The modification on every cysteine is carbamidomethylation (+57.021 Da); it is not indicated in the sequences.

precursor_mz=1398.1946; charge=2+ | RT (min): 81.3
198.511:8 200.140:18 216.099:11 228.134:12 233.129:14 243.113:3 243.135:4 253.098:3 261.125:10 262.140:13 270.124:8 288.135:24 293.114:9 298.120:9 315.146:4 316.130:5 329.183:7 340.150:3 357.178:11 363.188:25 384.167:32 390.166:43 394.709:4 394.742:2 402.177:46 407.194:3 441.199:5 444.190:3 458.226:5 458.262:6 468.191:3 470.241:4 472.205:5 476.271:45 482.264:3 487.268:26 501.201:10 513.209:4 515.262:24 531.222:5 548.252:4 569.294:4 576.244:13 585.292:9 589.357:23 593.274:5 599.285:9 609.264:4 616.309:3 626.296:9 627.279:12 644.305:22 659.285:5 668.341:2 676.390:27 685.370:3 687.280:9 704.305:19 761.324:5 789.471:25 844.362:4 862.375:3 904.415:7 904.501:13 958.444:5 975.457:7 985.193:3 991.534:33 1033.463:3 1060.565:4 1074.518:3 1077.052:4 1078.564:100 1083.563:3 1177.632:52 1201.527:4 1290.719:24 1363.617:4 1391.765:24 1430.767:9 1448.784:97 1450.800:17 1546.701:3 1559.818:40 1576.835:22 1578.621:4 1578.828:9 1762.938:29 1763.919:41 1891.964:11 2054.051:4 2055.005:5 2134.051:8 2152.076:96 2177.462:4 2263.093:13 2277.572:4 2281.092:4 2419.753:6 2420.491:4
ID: WTNIEPYEWQGTLVSSDLSILTDK
Confidence: 0.99
Mass error: +1.6 ppm
Cleavages seen: 20 of 23
Stretches of unproven order: W1-T2, P6-Y7, D23-K24
Peak annotations: 1078.564 is y_10, 1448.784 is y_14, 2152.076 is y_19, 1177.632 is y_11, 402.177 is b_3, 476.271 is y_4, 390.166 is int. EPY, 1559.818 is y_15-NH3, 991.534 is y_9, 384.167 is b_3-H2O, 1762.938 is y_16, 676.390 is y_6, 487.268 is a_4, 363.188 is y_3, 789.471 is y_7, 1391.765 is y_13, 515.262 is b_4, 1290.719 is y_12, 288.135 is b_2, 589.357 is y_5, 1576.835 is y_15, 644.305 is b_5, 704.305 is int. PYEWQ, 200.140 is int. NI-CO, 233.129 is int. PY-CO, 262.140 is y_2, 904.501 is y_8, 576.244 is int. PYEW, 228.134 is int. NI, 627.279 is b_5-NH3, 357.178 is int. NIE, 216.099 is int. TN, 1891.964 is y_17, 261.125 is int. PY, 298.120 is int. EW-H2O, 626.296 is b_5-H2O, 1430.767 is y_14-H2O, 293.114 is int. YE, 270.124 is b_2-H2O, 329.183 is int. TNI, 904.415 is b_7, 458.262 is y_4-H2O, 458.226 is int. TNIE, 761.324 is int. PYEWQG, 316.130 is int. EW, 315.146 is int. WQ, 243.135 is int. IE, 1201.527 is b_9-H2O, 616.309 is a_5, 1033.463 is b_8, 444.190 is int. EWQ

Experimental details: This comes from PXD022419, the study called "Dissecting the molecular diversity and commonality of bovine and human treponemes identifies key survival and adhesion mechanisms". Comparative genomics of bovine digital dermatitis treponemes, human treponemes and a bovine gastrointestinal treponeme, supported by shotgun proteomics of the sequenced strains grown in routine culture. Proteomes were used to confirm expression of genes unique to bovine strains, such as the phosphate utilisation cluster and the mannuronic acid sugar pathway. Sample conditions: organism: Treponema phagedenis; material: cell pellet. The proteins were cleaved with trypsin. The mass spectrometer used for acquisition was Q Exactive.